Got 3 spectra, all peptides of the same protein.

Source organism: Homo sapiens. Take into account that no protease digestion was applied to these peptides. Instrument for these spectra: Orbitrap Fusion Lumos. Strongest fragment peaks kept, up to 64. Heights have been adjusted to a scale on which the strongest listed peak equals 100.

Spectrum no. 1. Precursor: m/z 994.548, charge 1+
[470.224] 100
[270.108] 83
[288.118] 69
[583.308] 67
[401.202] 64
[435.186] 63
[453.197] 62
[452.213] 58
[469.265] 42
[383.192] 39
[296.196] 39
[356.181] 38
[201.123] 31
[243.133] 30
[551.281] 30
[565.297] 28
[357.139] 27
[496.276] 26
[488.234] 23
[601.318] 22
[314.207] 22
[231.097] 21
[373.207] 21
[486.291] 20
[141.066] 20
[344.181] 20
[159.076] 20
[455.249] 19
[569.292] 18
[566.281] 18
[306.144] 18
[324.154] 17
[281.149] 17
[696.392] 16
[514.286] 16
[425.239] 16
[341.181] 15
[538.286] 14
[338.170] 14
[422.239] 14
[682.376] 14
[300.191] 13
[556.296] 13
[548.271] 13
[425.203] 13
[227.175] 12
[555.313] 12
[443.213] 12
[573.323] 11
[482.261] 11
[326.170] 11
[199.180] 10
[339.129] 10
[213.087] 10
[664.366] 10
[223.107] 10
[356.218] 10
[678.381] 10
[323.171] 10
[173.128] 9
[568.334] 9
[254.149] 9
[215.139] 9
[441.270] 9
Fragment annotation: 281.149 [y2] | 159.076 [b2] | 288.118 [b3] | 401.202 [b4] | 514.286 [b5] | 601.318 [b6] | 383.192 [b4-H2O] | 496.276 [b5-H2O] | 583.308 [b6-H2O] | 696.392 [b7-H2O] | 373.207 [a4] | 486.291 [a5] | 573.323 [a6] | 296.196 [internal LLS-H2O] | 300.191 [internal SLV] | 314.207 [internal LLS] | 326.170 [internal TEL-H2O] | 344.181 [internal TEL] | 356.218 [internal ELL]
Top candidate: GTELLSLVY
Probability correct: 0.99

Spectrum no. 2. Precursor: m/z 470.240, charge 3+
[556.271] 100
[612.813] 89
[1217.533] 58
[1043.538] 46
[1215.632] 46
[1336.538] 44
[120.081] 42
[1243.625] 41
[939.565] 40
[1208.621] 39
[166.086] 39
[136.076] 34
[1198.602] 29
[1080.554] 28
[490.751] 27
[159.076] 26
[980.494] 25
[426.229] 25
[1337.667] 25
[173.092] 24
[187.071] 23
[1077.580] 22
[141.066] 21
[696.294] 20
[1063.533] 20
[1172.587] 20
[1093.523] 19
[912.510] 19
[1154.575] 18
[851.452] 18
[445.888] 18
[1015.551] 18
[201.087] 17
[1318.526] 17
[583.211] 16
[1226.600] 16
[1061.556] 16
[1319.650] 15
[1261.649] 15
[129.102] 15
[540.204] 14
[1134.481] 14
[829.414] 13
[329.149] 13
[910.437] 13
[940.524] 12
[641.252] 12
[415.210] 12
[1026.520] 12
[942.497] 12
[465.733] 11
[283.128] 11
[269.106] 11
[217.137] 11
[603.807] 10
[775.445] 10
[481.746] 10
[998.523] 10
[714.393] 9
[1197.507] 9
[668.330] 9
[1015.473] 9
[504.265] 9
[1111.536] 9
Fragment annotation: 166.086 [y1] | 329.149 [y2] | 940.524 [y7] | 1077.580 [y8] | 1208.621 [y9] | 1337.667 [y10] | 201.087 [b2] | 1080.554 [b9] | 1243.625 [b10] | 1319.650 [y10-H2O] | 1063.533 [b9-NH3] | 1226.600 [b10-NH3] | 173.092 [a2] | 1215.632 [a10] | 120.081 [Imm-F] | 136.076 [Imm-Y]
Top candidate: AEMHKNKLQYF
Probability correct: 0.99

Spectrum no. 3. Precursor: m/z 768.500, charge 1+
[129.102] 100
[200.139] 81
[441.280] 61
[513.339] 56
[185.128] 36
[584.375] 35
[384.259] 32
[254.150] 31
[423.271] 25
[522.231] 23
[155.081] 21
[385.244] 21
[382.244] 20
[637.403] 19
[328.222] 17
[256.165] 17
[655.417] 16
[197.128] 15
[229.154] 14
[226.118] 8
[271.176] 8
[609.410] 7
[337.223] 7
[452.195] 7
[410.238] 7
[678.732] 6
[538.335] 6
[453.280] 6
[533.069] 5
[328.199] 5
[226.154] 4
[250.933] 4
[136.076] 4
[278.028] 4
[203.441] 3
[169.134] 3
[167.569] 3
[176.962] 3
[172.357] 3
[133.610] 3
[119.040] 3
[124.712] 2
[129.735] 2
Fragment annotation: 328.222 [y3] | 385.244 [y4] | 513.339 [y5] | 584.375 [y6] | 655.417 [y7] | 185.128 [b2] | 256.165 [b3] | 384.259 [b4] | 441.280 [b5] | 538.335 [b6] | 637.403 [b7] | 423.271 [b5-H2O] | 609.410 [a7] | 155.081 [internal GP] | 169.134 [internal PV-CO] | 197.128 [internal PV] | 200.139 [internal AK] | 254.150 [internal GPV] | 271.176 [internal AAK] | 328.199 [internal AAKG] | 382.244 [internal KGPV]
Top candidate: LAAKGPVL
Probability correct: 0.99

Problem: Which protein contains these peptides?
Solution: DNA-dependent protein kinase catalytic subunit (PRKDC, P78527).